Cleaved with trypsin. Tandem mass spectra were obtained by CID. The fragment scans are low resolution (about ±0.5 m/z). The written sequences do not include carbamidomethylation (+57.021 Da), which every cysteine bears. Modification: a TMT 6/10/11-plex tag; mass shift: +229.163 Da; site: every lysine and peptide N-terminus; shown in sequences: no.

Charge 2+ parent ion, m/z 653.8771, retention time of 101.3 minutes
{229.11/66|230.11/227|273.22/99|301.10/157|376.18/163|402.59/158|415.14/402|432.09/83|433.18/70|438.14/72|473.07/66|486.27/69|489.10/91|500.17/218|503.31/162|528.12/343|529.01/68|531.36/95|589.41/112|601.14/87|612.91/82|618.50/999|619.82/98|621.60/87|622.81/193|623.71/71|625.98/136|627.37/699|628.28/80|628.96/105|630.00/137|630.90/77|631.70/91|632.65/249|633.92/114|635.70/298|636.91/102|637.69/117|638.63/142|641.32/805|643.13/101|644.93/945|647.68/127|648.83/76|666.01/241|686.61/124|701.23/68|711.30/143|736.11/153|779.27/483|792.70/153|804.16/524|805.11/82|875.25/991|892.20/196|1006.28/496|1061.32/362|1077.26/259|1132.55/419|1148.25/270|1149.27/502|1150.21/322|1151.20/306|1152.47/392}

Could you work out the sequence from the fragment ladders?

The precursor at m/z 653.8771, charge 2+, has a neutral mass of 1305.740 Da.

y series, read from the C-terminus, beginning at water plus a proton (19.018):
y 432.09: +413.07 = a gap, left open
y 666.01: +233.92 = a gap, perhaps A + Y, or F + S, or H + P, or M(+15.99) + S
y 779.27: +113.26 = L/I
y 892.20: +112.93 = L/I
y 1006.28: +114.08 = N
The last y ion falls 300.47 short of MH+, which corresponds to A with the terminal +229.16

Stepping through the b ions from the N-terminus, beginning from a proton (1.007):
b1 301.10: +300.09 = A with the terminal +229.16
b2 415.14: +114.04 = N
b3 528.12: +112.98 = L/I
b4 641.32: +113.20 = L/I
b5 804.16: +162.84 = Y
b6 875.25: +71.09 = A
b7 1061.32: +186.07 = W
b8 1132.55: +71.23 = A
From: last b ion; to: whole peptide (MH+ - H2O); difference: 156.19 = R

With a calculated mass of 1305.740 Da, ANILYAWAR is the matched peptide. Telling L from I takes more than these masses.

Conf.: very high
Peak assignments: 301.10 is b1 | 415.14 is b2 | 432.09 is y3 | 500.17 is a3 | 528.12 is b3 | 529.01 is b3 13C | 641.32 is b4 | 644.93 is prec-H2O^2 | 666.01 is y5 | 779.27 is y6 | 804.16 is b5 | 805.11 is b5 13C | 875.25 is b6 | 892.20 is y7 | 1006.28 is y8 | 1061.32 is b7 | 1132.55 is b8